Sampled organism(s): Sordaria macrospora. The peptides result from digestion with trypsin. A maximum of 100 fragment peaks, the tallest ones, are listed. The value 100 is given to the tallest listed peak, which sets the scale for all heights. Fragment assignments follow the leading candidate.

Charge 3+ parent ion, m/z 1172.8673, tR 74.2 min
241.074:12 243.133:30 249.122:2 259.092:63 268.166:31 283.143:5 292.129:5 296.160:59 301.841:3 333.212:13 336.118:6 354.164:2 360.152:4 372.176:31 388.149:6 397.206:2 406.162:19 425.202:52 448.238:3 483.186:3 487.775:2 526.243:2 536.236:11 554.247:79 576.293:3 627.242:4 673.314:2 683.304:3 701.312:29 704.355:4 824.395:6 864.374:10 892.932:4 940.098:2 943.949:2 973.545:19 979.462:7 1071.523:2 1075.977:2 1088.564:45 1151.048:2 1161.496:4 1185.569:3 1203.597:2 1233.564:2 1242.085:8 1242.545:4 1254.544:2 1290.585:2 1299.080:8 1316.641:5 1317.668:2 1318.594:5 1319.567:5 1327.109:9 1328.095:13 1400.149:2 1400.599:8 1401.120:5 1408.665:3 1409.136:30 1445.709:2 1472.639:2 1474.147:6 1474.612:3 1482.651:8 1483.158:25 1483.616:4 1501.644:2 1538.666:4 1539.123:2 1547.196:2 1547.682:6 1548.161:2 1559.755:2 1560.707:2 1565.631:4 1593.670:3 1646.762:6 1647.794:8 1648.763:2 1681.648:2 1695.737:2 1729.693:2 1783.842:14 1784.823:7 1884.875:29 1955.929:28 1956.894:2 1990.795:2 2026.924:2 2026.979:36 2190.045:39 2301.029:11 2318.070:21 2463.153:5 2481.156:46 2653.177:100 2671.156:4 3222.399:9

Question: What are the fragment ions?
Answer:
mz,ion
333.212,y3
448.238,y4
576.293,y5
704.355,y6
973.545,y8
1088.564,y9
1203.597,y10
1445.709,y12
1559.755,y13
1783.842,y15
1884.875,y16
1955.929,y17
2026.979,y18
2190.045,y19
2318.070,y20
2481.156,y21
2653.177,y23
1327.109,y23 2+
1408.665,y24 2+
296.160,b3
425.202,b4
554.247,b5
701.312,b6
864.374,b7
1071.523,y9-NH3
1185.569,y10-H2O
2301.029,y20-NH3
1151.048,y20-NH3 2+
2463.153,y21-H2O
1318.594,y23-NH3 2+
1400.149,y24-NH3 2+
536.236,b5-H2O
683.304,b6-H2O
268.166,a3
397.206,a4
673.314,a6
243.133,internal-IE
259.092,internal-EE
292.129,internal-YQ
336.118,internal-YGD
354.164,internal-IEE-H2O
372.176,internal-IEE
388.149,internal-EEF-H2O
406.162,internal-EEF
483.186,internal-FYGD

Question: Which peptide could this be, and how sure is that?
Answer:
- (-17.03)-QAIEEFYGDYQYAATHSNELDDRIQQDSVK (99%)

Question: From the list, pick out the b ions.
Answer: b3, b4, b5, b6 and b7.

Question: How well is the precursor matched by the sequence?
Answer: We calculate m/z 1172.8657, so the error is +1.3 ppm.

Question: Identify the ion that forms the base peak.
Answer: m/z 2653.177 represents y23, namely the last 23 residues (GDYQYAATHSNELDDRIQQDSVK), charge 1+.

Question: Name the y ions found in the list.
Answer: y3, y4, y5, y6, y8, y9, y10, y12, y13, y15, y16, y17, y18, y19, y20, y21, y23 and y24.